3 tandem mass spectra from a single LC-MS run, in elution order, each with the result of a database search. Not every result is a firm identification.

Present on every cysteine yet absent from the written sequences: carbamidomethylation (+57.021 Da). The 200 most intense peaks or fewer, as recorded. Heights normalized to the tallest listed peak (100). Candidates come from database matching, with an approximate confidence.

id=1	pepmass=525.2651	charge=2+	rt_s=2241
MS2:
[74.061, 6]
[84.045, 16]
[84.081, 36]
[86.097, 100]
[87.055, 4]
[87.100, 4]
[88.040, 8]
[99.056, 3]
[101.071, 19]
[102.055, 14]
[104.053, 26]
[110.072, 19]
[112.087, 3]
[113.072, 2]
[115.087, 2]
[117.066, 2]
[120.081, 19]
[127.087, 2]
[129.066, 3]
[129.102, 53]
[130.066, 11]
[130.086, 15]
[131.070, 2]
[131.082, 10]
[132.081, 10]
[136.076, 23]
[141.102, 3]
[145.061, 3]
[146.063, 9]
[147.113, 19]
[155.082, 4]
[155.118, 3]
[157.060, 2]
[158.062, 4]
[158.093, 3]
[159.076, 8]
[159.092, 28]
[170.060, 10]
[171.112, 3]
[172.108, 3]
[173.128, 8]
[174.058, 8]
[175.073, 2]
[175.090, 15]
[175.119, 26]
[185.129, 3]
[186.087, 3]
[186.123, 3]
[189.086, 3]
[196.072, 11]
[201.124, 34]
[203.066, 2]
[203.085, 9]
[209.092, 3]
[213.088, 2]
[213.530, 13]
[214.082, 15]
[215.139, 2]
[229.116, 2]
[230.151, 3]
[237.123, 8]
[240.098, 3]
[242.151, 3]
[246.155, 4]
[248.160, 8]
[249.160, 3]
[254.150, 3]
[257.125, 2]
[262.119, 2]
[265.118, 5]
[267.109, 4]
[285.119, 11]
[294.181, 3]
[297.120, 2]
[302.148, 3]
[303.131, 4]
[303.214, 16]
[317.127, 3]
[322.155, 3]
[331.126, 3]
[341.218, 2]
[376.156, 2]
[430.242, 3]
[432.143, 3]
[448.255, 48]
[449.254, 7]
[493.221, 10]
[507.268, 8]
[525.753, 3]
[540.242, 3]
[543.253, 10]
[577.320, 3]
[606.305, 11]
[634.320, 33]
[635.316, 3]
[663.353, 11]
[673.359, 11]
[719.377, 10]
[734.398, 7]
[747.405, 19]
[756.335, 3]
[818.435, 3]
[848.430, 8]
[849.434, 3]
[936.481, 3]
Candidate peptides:
#1 GSSALGEPGFK: 90%
Mods: none
Monoisotopic mass: 1048.5189 Da
Mass error: -3.1 ppm
Bonds covered: 7 of 10
Species: Dreissena polymorpha
Precursor neutral mass: 1048.516 Da
Peak annotations: E-18 immonium 84.05, K-17 immonium 84.08, L/I immonium 86.10, L/I immonium 13C 87.10, E immonium 102.06, a2 117.07, F immonium 120.08, y1-18 129.10, y1-17 130.09, b2 145.06, y1 147.11, b3-18 214.08, internal-ALG 242.15, b4-18 285.12, y2 294.18, internal-PGF 302.15, b4 303.13, y4-18 430.24, y4 448.26, y4 13C 449.25, y6 634.32, y7 747.41, y8 818.44

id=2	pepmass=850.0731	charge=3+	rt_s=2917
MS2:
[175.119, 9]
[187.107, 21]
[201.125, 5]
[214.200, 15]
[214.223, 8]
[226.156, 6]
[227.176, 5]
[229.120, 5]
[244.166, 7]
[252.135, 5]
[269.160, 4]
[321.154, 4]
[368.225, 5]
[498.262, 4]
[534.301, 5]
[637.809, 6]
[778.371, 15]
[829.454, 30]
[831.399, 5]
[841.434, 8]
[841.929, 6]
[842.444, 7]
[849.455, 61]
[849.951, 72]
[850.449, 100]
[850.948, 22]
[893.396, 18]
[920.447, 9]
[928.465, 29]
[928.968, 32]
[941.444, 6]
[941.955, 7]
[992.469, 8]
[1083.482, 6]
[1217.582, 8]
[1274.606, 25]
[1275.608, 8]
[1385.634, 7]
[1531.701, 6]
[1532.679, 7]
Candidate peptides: not identified
Precursor neutral mass: 2547.197 Da

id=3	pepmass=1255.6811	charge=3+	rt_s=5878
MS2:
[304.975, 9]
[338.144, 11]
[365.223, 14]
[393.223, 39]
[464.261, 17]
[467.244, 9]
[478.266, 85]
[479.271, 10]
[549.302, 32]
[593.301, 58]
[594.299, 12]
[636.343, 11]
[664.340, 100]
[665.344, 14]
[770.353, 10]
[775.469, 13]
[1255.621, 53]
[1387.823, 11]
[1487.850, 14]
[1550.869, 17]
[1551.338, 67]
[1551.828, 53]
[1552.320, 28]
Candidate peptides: unidentified
Precursor neutral mass: 3764.021 Da

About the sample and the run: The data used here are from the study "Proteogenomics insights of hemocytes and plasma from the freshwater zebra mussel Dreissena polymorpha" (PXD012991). Taxon: Dreissena polymorpha. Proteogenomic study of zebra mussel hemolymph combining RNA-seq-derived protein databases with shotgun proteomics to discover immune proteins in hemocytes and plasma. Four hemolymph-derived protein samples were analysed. Peptides were generated by digestion with trypsin. MS instrument: Q Exactive.